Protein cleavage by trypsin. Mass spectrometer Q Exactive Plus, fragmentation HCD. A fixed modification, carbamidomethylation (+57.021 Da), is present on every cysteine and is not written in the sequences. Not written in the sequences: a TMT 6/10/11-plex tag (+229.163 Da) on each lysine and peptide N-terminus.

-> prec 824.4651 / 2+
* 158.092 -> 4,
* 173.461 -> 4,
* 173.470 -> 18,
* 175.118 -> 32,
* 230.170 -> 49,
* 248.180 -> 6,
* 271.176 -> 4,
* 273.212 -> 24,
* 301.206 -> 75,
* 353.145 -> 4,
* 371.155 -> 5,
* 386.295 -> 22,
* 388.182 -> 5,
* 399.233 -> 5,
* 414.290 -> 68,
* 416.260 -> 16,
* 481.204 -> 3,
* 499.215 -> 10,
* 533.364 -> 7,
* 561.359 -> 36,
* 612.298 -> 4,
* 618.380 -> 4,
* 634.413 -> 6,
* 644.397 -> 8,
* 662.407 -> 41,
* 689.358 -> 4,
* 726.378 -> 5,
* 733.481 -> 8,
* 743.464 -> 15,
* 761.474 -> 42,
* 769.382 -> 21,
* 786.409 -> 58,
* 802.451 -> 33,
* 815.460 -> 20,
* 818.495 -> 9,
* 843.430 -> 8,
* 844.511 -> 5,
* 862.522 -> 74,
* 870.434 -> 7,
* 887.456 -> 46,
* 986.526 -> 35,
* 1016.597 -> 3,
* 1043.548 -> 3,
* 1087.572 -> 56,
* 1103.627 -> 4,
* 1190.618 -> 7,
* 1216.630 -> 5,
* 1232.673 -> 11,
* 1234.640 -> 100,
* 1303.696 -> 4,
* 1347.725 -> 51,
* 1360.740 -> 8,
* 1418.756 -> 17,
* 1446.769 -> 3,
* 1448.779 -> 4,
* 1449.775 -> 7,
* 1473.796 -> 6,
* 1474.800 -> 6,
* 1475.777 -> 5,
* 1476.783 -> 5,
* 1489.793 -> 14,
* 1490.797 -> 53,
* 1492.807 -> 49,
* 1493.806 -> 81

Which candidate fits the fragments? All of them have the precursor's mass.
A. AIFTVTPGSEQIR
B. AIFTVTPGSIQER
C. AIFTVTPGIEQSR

Pick A, AIFTVTPGSEQIR.

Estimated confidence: 99%
Fragment ions: 158.092 [y1-NH3], 175.118 [y1], 230.170 [tag ion], 271.176 [y2-NH3], 273.212 [a1], 301.206 [b1], 371.155 [internal-PGSE], 386.295 [a2], 399.233 [y3-NH3], 414.290 [b2], 416.260 [y3], 499.215 [internal-PGSEQ], 533.364 [a3], 561.359 [b3], 612.298 [internal-PGSEQI], 634.413 [a4], 644.397 [b4-H2O], 662.407 [b4], 689.358 [y6], 733.481 [a5], 743.464 [b5-H2O], 761.474 [b5], 769.382 [y7-NH3], 786.409 [y7], 815.460 [prec-H2O++], 844.511 [b6-H2O], 862.522 [b6], 870.434 [y8-NH3], 887.456 [y8], 986.526 [y9], 1016.597 [b8], 1087.572 [y10], 1103.627 [b9], 1216.630 [y11-H2O], 1232.673 [b10], 1234.640 [y11], 1347.725 [y12], 1360.740 [b11]